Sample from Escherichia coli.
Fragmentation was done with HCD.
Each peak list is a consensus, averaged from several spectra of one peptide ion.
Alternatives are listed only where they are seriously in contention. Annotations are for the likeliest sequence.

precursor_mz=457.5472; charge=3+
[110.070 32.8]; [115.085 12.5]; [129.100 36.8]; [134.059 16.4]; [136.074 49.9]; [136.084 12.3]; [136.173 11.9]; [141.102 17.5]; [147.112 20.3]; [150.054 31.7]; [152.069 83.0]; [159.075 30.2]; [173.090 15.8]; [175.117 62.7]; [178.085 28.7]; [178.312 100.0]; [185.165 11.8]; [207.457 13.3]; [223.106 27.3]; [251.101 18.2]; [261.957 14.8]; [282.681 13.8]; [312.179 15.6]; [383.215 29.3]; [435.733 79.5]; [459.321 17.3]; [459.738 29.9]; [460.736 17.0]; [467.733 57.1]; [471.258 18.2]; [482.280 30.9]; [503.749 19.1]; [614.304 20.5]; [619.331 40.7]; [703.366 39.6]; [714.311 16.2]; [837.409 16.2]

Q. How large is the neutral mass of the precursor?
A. M = (m/z − 1.00728) × 3 = 1369.620 Da.

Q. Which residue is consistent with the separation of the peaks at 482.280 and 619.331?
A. The step is 137.051; histidine (H) has residue mass 137.059 and matches it.

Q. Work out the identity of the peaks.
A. y1 +R 175.117 | y2 +H 312.179 | y3 +A 383.215 | y4 +V 482.280 | y5 +H 619.331 | y7 +AM(ox) 837.409 | y8++ +P 467.733 | b2 +YS 251.101 | y8-CH4SO++ 435.733 | a2 223.106 | imm H 110.070 | imm Y 136.074

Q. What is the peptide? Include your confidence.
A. YSDAPAM(ox)HVAHR
Est. probability: 99%